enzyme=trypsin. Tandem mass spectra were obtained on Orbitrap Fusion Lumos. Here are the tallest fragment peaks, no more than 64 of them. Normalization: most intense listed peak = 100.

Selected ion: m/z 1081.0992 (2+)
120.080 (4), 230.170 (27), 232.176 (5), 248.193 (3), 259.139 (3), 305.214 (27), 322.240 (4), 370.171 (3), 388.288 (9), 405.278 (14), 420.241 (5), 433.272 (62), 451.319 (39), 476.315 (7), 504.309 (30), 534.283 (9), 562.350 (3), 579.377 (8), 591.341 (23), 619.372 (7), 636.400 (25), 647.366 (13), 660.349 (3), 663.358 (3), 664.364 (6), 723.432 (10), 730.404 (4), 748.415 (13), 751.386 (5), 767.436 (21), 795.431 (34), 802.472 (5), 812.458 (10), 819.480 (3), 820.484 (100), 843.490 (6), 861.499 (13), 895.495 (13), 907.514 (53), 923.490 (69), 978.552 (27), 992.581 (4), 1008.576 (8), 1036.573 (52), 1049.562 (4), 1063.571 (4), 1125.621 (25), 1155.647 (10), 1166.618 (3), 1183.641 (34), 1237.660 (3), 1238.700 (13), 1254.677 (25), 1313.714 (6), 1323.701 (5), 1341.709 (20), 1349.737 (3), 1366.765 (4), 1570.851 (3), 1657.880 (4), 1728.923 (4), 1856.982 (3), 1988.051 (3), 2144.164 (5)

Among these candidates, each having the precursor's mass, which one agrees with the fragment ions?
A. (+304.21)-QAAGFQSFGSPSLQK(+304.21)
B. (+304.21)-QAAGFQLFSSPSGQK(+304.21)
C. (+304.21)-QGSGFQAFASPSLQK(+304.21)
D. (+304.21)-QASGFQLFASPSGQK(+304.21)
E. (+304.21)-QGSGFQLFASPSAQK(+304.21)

Choice D ((+304.21)-QASGFQLFASPSGQK(+304.21)). b and y ions matched to peaks: 7 for A, 12 for B, 5 for C, 22 for D and 5 for E.

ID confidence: confident, 99%
Labelled peaks: 820.484 = y5, 923.490 = b6, 433.272 = b1, 907.514 = y6, 1036.573 = b7, 451.319 = y1, 1183.641 = b8, 795.431 = b5, 504.309 = b2, 305.214 = cleaved tag, 978.552 = y7, 1125.621 = y8, 1254.677 = b9, 636.400 = y3, 591.341 = b3, 767.436 = a5, 1341.709 = b10, 405.278 = a1, 748.415 = y11-H2O++, 1238.700 = y9, 895.495 = a6, 723.432 = y4, 1155.647 = a8, 579.377 = y2, 1008.576 = a7, 619.372 = y3-NH3, 476.315 = a2, 1313.714 = a10, 802.472 = y5-H2O, 1323.701 = b10-H2O, 120.080 = F immonium, 1728.923 = y14, 1657.880 = y13, 1366.765 = y10, 1166.618 = b8-NH3, 1349.737 = y10-NH3, 1570.851 = y12, 562.350 = y2-NH3, 1237.660 = b9-NH3, 370.171 = int(PSGQ)